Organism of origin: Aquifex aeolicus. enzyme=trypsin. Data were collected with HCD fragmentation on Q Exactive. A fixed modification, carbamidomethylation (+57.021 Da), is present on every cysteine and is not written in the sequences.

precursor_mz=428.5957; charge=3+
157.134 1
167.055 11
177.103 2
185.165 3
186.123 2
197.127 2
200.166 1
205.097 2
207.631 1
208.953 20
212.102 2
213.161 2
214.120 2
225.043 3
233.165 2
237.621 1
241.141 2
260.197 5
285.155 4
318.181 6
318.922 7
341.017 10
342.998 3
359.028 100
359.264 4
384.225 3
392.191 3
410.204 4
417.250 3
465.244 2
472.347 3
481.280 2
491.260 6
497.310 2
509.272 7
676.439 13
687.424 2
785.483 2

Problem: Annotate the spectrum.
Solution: y2+ +IK 260.20; y3+ +V 359.26; y4+ +L 472.35; y6+ +GF 676.44; b2+ +VP 197.13; b5+ +PNT 509.27; b5-H2O+ 491.26

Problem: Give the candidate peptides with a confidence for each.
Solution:
#1 VPPNTVGFLVIK, 0.99